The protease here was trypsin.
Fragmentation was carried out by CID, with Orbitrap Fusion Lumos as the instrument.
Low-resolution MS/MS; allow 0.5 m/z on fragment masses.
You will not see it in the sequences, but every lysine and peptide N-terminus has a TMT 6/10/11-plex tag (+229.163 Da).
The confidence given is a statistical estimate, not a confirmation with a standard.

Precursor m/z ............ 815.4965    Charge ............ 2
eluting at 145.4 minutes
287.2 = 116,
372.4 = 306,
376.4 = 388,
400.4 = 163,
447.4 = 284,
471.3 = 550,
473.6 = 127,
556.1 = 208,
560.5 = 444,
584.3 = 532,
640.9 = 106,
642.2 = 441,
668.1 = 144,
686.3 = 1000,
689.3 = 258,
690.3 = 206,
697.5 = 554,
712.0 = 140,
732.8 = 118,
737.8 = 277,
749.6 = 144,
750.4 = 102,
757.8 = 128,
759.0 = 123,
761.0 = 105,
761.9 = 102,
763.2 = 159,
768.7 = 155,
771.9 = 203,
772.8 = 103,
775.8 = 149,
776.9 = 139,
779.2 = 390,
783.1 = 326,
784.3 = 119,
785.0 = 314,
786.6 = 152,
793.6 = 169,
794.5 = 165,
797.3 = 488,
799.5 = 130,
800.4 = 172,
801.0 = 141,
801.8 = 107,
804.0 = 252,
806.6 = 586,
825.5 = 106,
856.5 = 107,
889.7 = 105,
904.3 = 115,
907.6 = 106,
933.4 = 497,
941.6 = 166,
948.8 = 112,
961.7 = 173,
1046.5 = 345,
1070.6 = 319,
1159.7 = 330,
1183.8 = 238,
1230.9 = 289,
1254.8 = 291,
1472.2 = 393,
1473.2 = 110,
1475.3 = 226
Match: GLALLDEELAK
Reliability: confident, 99%
Modifications: only the fixed ones
Chemical formula: C68[13C]8H130N14[15N]2O22
Share of listed intensity explained: 43%
Neutral mass: 1628.978 Da
Residues whose order the peaks leave open: D6-E7
Labelled peaks: {"287.2": "b(1)", "372.4": "a(2)", "376.4": "y(1)", "400.4": "b(2)", "447.4": "y(2)", "471.3": "b(3)", "560.5": "y(3)", "584.3": "b(4)", "689.3": "y(4)", "697.5": "b(5)", "806.6": "prec-H2O++", "933.4": "y(6)", "941.6": "b(7)", "1046.5": "y(7)", "1070.6": "b(8)", "1159.7": "y(8)", "1183.8": "b(9)", "1230.9": "y(9)", "1254.8": "b(10)"}